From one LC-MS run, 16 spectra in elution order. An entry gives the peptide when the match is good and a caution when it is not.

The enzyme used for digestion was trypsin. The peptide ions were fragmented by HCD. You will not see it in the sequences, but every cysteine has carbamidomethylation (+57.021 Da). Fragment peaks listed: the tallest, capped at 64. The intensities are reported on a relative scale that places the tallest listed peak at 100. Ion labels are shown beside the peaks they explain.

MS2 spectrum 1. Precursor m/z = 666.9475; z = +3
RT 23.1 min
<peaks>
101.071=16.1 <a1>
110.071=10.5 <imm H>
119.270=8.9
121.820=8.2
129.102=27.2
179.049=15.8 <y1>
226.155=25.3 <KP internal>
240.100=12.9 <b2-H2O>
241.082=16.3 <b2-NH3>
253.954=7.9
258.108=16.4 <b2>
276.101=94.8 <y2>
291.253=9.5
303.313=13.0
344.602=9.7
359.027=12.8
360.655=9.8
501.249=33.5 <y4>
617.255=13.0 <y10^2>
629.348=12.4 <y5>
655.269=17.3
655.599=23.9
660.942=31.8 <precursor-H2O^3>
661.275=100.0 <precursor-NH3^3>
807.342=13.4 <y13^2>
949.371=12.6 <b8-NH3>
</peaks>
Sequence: QEQENHAECEDKPKPC - 90%
Mass error: -0.0 ppm; Peptide ends: one end was not made by the enzyme; Order not fixed by the main ion series: Q1-E2, E4-H6, A7-D11, P13-K14

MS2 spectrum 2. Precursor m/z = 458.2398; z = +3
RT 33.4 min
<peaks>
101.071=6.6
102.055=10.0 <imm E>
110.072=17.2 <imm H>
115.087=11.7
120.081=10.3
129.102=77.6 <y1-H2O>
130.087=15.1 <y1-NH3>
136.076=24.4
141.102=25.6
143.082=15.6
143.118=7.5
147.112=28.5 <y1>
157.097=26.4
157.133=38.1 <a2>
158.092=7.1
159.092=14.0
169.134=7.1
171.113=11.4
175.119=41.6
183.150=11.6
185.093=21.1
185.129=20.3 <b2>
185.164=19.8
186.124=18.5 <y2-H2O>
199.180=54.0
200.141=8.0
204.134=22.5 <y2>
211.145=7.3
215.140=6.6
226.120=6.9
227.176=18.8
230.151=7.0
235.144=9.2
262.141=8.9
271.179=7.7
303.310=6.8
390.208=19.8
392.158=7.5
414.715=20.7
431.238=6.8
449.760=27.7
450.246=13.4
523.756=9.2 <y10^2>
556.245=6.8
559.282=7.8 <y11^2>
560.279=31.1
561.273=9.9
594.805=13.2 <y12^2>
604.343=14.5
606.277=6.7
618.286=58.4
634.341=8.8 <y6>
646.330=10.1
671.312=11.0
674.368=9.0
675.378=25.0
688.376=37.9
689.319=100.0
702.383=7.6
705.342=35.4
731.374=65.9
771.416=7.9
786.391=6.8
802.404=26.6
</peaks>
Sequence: IAAASSTHTESIGK - 90%
Mass error: -1.3 ppm; Peptide ends: one end was not made by the enzyme; Order not fixed by the main ion series: I1-A2, S5-H8, T9-I12

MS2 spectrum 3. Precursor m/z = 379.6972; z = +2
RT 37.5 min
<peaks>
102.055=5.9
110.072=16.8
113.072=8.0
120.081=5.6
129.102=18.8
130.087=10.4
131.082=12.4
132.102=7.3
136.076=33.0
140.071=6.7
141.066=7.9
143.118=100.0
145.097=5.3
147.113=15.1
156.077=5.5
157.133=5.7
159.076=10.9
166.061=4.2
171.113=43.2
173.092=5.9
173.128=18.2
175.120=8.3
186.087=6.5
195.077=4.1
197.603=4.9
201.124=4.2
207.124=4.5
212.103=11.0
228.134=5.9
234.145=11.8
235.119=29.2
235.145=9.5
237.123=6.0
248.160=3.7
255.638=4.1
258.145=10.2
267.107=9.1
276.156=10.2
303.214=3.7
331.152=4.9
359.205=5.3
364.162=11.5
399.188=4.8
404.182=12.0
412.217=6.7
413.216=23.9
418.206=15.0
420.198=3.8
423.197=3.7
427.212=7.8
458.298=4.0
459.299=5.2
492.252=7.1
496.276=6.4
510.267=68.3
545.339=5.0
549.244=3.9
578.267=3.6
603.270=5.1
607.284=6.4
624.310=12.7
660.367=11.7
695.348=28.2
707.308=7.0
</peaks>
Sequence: no confident match

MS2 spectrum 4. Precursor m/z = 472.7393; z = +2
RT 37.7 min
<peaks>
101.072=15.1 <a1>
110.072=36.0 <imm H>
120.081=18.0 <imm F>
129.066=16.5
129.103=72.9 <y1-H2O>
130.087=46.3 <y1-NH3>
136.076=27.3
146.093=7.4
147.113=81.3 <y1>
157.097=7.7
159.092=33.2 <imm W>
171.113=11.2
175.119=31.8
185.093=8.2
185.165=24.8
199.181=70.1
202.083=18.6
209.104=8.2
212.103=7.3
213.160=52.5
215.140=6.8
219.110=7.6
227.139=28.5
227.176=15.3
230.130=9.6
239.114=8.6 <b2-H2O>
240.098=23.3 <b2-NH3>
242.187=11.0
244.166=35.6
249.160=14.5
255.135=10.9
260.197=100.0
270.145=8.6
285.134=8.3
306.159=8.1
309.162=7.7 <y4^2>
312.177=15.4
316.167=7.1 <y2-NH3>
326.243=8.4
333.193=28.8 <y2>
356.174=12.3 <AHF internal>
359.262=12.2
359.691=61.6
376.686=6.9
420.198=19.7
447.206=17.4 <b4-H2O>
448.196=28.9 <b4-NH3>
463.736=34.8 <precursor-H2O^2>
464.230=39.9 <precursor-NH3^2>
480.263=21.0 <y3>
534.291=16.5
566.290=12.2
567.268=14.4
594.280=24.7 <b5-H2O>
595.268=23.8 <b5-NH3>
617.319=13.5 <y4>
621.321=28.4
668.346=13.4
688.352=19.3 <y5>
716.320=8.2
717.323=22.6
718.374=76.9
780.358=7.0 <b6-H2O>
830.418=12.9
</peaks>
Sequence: QQAHFWK - 99%
Mass error: -2.5 ppm; Order not fixed by the main ion series: none

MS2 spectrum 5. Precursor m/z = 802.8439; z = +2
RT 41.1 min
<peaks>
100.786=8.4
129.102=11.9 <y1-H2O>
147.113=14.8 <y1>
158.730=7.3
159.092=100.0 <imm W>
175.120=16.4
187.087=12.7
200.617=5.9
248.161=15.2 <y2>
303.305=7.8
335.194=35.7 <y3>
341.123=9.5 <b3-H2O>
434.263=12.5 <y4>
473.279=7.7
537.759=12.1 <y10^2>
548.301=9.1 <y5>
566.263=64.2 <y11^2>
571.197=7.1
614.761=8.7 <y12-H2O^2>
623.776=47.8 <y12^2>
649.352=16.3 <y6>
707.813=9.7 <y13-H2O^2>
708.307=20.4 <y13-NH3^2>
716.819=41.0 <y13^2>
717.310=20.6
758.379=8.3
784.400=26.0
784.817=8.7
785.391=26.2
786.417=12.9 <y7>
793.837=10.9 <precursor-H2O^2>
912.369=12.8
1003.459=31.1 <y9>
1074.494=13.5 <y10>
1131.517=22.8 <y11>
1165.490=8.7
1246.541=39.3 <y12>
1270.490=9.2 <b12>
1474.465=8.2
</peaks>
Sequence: GDWN[Deamidated]GAGCHTNVSTK - 99%
Mass error: +2.9 ppm; Protein match: Glutamine synthetase (GLN1, A0A1D8PSY1); Order not fixed by the main ion series: G1-D2, G7-C8

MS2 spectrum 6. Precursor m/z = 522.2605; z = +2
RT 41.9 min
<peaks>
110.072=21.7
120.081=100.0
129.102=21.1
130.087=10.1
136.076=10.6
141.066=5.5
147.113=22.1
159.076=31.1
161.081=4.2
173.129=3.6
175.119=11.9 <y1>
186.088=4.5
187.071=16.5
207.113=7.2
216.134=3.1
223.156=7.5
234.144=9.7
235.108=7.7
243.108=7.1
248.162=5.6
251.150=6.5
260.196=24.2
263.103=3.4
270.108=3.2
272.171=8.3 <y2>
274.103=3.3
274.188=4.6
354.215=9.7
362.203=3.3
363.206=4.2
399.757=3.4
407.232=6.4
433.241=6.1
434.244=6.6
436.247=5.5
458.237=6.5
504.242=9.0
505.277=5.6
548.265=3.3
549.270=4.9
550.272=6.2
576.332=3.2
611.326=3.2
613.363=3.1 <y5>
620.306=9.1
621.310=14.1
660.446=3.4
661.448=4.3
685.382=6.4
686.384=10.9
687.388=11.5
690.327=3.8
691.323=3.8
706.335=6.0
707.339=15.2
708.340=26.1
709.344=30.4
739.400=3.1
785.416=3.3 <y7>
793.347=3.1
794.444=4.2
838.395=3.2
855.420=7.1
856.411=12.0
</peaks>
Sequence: SGNGDLVEPR - 65% or something unlisted - 35%

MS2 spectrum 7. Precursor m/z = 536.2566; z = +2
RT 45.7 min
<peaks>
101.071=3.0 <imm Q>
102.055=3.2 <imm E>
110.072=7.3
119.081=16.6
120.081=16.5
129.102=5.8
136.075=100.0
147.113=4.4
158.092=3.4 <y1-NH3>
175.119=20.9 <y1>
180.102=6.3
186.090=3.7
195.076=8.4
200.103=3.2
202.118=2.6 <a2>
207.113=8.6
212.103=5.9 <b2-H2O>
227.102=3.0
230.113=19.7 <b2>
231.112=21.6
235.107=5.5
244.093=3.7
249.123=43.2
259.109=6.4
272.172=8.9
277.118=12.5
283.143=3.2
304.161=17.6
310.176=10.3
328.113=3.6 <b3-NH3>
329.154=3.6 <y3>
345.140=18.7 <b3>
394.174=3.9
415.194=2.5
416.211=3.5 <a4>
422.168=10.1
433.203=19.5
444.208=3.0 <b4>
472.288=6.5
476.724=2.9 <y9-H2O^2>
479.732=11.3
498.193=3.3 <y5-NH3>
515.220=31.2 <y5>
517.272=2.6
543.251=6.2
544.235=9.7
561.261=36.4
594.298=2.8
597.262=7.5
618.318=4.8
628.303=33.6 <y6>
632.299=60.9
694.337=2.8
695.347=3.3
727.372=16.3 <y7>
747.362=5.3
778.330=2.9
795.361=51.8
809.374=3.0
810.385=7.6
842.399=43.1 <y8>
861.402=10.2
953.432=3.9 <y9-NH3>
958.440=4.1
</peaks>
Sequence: TQDVLGEN[Ammonia-loss]GR - 70% or something unlisted - 30%

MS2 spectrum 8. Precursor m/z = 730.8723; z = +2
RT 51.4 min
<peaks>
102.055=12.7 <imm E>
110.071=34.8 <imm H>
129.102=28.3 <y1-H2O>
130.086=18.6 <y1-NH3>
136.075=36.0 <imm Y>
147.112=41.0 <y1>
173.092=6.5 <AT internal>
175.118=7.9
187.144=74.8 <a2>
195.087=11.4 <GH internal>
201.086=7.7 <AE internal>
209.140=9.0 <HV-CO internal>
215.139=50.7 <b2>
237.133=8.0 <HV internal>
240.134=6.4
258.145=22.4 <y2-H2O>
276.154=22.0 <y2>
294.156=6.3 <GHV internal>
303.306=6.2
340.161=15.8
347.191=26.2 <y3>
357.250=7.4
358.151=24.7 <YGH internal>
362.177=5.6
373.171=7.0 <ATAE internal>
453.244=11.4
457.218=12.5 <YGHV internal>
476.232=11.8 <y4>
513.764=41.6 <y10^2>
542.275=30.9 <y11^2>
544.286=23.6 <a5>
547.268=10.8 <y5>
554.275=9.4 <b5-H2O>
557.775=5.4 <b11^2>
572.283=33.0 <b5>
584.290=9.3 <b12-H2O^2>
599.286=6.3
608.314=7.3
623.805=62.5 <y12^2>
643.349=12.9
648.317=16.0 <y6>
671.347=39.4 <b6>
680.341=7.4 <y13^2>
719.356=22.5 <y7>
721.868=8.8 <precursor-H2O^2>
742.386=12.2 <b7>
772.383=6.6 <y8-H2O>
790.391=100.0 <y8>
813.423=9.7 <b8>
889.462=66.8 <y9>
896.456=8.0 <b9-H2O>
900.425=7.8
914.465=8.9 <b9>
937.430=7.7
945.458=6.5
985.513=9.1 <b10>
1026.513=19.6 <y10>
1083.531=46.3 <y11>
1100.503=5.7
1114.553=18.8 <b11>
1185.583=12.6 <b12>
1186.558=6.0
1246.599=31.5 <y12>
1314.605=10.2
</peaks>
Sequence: TLYGHVAATAEAEK - 99%
Mass error: -0.5 ppm; Peptide ends: one end was not made by the enzyme; Order not fixed by the main ion series: none

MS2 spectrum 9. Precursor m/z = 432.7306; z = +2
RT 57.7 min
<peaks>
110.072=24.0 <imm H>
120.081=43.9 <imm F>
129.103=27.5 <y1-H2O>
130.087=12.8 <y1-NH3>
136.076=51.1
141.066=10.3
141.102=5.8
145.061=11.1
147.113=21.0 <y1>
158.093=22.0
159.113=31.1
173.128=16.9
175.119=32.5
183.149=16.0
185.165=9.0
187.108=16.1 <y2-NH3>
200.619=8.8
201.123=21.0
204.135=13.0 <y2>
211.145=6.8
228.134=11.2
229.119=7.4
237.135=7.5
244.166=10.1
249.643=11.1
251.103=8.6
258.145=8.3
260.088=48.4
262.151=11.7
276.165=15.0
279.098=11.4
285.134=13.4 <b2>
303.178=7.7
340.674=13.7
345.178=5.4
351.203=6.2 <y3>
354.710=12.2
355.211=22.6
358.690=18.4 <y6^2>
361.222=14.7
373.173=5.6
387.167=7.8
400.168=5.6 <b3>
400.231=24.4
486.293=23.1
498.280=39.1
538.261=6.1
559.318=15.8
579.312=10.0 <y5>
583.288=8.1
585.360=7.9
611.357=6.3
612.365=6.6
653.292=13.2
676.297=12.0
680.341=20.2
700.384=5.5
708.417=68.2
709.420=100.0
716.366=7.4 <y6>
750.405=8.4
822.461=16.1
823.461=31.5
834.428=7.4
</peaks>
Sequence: FHDLFGK picked at isotope +1 - 85% or YDVPIEK picked at isotope +1 - 5%
The evidence is split between these peptides.
Order not fixed by the main ion series: none

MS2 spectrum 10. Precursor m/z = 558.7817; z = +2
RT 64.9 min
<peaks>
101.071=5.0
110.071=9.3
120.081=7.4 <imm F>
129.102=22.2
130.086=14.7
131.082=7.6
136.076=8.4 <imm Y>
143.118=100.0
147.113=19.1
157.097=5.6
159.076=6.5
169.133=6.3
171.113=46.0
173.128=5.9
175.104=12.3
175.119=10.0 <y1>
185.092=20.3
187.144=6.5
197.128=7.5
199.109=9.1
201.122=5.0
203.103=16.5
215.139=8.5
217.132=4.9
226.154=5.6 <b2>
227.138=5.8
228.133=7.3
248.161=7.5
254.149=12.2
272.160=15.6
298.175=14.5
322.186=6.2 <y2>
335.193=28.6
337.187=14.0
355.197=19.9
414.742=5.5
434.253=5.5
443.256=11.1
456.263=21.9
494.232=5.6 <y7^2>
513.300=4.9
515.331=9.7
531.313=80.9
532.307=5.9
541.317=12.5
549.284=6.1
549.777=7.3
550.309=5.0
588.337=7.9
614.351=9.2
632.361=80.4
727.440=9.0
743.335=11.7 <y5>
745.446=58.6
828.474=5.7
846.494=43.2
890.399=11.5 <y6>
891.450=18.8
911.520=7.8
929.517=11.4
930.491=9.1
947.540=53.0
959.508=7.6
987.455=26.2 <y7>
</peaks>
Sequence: KPFYEEFR picked at isotope +1 - 70% or something unlisted - 30%

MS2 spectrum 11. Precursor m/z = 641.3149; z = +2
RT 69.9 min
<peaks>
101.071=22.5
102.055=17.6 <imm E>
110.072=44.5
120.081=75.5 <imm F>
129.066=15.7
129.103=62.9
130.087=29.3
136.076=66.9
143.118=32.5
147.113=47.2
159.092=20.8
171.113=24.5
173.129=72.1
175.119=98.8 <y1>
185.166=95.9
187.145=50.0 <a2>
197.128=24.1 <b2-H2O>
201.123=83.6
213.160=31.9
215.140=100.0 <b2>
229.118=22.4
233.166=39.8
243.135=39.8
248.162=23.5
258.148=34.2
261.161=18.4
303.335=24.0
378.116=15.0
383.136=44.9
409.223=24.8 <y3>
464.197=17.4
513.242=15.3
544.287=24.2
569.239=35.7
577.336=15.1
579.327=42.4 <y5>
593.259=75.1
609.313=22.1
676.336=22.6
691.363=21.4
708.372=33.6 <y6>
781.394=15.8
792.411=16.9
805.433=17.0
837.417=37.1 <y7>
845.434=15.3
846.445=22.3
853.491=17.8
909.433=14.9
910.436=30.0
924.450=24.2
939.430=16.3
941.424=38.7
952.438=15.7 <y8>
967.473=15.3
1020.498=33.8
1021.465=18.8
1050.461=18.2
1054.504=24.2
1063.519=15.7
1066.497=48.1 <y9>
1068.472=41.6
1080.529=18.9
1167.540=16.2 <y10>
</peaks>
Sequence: LTNDEEGIFSR picked at isotope +1 - 99%
Order not fixed by the main ion series: G7-I8, F9-S10

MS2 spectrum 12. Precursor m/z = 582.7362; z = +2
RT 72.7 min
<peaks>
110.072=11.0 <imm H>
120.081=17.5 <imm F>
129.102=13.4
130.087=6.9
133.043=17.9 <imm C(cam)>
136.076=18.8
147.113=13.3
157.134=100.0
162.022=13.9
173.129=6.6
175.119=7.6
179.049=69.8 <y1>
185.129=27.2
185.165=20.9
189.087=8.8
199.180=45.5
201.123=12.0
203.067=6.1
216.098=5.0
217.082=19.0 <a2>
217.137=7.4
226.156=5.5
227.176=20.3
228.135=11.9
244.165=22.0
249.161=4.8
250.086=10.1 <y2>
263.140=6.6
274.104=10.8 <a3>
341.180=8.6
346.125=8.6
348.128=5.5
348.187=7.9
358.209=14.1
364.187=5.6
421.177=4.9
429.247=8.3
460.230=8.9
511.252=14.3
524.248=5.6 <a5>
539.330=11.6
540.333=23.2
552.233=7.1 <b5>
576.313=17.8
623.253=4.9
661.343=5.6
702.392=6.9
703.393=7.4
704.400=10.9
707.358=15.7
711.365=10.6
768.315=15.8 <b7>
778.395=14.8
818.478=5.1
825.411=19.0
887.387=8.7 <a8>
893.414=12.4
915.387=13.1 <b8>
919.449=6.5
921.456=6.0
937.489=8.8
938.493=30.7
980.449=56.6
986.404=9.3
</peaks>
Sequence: DEGLHTDFAC - 70% or something unlisted - 30%

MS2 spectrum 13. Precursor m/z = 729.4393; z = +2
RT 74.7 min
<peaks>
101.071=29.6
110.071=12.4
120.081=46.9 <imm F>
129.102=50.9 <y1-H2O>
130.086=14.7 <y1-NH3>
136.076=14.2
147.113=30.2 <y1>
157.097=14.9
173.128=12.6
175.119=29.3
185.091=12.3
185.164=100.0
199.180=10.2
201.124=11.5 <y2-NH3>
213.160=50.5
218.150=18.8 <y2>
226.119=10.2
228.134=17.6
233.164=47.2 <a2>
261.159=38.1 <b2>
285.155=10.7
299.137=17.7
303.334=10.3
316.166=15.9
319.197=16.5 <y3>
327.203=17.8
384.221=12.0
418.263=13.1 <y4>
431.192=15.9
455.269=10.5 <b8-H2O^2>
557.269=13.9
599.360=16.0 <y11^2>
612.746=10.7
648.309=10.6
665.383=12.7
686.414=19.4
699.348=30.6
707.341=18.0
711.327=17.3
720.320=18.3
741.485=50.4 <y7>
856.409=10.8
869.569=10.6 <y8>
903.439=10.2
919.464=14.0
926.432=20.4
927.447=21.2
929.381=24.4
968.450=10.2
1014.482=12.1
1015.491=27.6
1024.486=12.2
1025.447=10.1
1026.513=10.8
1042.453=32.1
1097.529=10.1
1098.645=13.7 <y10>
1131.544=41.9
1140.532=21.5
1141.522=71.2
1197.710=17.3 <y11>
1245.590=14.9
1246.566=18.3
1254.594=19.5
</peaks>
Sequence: IFVDNKPIIVTAK - 99%
Mass error: -0.9 ppm; Order not fixed by the main ion series: I1-F2, D4-N5, P7-I9

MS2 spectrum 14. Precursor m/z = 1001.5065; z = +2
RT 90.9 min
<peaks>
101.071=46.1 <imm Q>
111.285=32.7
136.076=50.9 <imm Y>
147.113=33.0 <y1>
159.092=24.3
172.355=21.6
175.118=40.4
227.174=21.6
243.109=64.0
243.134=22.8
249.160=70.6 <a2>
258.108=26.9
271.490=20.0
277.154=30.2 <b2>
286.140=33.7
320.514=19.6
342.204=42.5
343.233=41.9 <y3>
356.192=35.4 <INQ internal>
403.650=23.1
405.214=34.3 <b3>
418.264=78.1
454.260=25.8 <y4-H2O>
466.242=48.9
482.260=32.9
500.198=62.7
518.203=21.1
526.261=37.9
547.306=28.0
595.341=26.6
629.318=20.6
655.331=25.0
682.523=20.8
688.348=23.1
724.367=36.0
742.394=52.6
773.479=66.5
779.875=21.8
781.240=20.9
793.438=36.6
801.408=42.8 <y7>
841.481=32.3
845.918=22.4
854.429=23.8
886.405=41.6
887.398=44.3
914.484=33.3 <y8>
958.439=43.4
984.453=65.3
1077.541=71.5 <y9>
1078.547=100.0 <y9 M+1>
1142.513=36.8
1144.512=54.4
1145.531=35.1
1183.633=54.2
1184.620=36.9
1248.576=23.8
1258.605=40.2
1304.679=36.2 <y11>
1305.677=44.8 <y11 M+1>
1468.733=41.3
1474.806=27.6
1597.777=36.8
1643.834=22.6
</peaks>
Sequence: YIQEYNLYINQSEPVK picked at isotope +1 - 55% or YIQEYN[Deamidated]LYINQSEPVK - 40%
A deamidated peptide is hard to tell from a heavier isotope of the unmodified one.

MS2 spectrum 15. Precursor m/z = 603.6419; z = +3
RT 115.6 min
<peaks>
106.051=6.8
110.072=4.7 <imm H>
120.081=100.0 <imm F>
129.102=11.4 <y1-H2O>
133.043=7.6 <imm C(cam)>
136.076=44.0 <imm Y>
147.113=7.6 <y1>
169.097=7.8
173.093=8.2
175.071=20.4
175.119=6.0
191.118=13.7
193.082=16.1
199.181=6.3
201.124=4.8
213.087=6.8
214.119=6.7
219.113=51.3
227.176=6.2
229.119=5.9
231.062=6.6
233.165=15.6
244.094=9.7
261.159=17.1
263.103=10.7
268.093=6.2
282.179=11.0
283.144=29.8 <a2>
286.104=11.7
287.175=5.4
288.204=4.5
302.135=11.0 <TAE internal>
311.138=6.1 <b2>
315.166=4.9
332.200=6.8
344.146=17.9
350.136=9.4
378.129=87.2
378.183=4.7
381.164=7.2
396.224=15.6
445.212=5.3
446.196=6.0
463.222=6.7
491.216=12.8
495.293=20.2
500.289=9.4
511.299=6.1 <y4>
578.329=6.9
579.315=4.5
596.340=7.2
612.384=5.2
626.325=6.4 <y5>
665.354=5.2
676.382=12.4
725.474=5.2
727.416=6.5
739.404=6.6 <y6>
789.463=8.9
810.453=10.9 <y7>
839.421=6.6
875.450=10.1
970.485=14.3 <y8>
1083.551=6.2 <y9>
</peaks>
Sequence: FYTAELLCALDNLHK picked at isotope +1 - 95%
Order not fixed by the main ion series: F1-Y2, T3-L6, N12-H14

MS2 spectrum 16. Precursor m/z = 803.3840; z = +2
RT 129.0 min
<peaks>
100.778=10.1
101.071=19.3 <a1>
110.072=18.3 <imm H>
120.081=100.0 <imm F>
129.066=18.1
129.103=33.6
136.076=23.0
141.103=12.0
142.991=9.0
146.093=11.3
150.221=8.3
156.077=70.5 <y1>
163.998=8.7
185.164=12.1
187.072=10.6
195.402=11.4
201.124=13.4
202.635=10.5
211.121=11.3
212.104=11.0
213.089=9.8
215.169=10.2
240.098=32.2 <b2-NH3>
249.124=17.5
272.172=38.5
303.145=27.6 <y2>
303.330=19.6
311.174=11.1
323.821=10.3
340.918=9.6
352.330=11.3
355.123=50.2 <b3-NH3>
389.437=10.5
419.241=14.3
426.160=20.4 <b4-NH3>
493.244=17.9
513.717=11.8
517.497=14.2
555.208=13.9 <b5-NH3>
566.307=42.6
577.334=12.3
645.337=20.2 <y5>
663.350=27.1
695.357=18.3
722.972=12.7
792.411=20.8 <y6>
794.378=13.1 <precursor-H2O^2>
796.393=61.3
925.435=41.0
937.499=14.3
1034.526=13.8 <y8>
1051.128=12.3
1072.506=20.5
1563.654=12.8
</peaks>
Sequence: QQDAEELFTQLFH - 85% or something unlisted - 15%
Mass error: +4.0 ppm; Peptide ends: one end was not made by the enzyme; Order not fixed by the main ion series: Q1-E5, E6-L7, T9-L11